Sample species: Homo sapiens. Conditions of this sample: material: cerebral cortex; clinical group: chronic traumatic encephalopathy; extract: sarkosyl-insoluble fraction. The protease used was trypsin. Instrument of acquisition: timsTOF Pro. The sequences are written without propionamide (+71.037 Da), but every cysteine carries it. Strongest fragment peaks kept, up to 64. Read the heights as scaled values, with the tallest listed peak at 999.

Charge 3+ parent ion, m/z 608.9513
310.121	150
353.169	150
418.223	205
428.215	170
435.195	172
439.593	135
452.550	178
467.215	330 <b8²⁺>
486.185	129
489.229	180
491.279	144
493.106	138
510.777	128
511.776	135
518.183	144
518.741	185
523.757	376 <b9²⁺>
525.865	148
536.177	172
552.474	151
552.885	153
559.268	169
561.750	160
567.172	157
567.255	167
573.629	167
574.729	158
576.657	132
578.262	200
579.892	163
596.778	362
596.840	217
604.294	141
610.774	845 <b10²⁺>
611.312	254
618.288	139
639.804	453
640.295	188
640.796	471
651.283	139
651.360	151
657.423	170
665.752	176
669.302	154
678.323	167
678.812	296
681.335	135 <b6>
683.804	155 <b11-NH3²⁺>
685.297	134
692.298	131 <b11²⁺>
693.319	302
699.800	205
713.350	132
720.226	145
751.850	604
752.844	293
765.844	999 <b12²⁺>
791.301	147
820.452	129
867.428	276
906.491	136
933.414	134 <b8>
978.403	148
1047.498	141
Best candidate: TQHLSNDHICYFLY
Probability correct: 50%
Measured neutral mass: 1823.832 Da